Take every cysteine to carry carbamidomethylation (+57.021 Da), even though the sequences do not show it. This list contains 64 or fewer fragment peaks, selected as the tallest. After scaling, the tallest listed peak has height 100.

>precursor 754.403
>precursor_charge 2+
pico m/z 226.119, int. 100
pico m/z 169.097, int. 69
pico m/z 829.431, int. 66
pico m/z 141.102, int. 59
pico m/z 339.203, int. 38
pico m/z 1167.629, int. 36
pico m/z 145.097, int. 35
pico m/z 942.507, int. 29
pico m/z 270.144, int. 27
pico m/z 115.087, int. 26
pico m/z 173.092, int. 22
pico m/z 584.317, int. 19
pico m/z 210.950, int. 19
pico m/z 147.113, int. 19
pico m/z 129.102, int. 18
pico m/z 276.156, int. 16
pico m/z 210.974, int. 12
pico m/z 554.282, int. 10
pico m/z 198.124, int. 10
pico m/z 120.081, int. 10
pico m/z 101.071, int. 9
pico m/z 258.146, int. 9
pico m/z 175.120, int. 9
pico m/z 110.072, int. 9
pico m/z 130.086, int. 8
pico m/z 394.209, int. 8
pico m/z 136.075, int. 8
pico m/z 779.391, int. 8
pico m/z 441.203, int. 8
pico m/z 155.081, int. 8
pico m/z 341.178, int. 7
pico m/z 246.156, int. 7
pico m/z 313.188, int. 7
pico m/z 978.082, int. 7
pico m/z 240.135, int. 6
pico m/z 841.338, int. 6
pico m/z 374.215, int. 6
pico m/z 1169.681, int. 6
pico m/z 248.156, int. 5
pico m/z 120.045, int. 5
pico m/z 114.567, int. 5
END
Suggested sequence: TAPAPQLPDEVIEK (very high)
Calculated mass: 1506.7930 Da
Bonds covered: 7 of 13
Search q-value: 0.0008
Organism: Cupriavidus necator
Observed mass: 1506.791 Da
Residues the ladder does not order: T1-A2, P5-Q6, P8-I12
Fragment ions:
101.071 imm Q
129.102 y1-H2O
130.086 y1-NH3
145.097 a2
147.113 y1
155.081 b2-H2O
173.092 b2
240.135 int. APA
258.146 y2-H2O
270.144 b3
276.156 y2
313.188 a4
339.203 int. PQL
341.178 b4
394.209 int. PAPQ
554.282 int. PDEVI
584.317 y10(2+)
829.431 y7
942.507 y8
1167.629 y10

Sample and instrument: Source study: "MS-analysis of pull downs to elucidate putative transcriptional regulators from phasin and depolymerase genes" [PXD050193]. The sample under study is from Cupriavidus necator H16. The sample: strain: Re2058/pCB113 (derived from H16); material: promoter pull-down eluate from crude protein extract; medium: mineral salts medium with canola oil and urea; treatment: promoter DNA pull-down. Proteolysis: trypsin. The measurements were made on Q Exactive HF. The peak lists were processed by MaxQuant, which moves fragments of known charge to their 1+ m/z.